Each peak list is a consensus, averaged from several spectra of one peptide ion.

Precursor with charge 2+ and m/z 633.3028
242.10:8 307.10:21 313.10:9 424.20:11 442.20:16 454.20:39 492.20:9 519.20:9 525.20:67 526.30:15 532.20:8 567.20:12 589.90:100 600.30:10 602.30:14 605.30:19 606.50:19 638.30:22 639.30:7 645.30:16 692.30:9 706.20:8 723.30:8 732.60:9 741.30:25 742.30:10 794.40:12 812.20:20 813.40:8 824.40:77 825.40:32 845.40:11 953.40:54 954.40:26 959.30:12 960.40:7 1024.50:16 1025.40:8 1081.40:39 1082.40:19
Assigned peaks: 307.10 (y2) | 454.20 (y3) | 525.20 (y4) | 638.30 (y5) | 824.40 (y6) | 953.40 (y7) | 1024.50 (y8) | 1081.40 (y9) | 589.90 (y10^2) | 242.10 (b3) | 313.10 (b4) | 442.20 (b5) | 741.30 (b7) | 959.30 (b9) | 532.20 (y9-H2O^2) | 424.20 (b5-H2O) | 723.30 (b7-H2O) | 794.40 (b8-H2O) | 526.30 (y4 M+1) | 639.30 (y5 M+1) | 742.30 (b7 M+1) | 825.40 (y6 M+1) | 954.40 (y7 M+1) | 960.40 (b9 M+1) | 1025.40 (y8 M+1) | 1082.40 (y9 M+1)
Peptide call: SPGAEWIAFC(cam)K, probability 99%
Modified residues: carbamidomethylation on C10
Theoretical neutral mass: 1264.5910 Da
Share of listed intensity explained: 80%
Backbone bonds with an ion: 9 of 10
Stretches of unproven order: C10-K11

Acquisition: The sample under study is from Escherichia coli. Fragment ions were generated by CID. Low-resolution MS/MS; allow 0.5 m/z on fragment masses.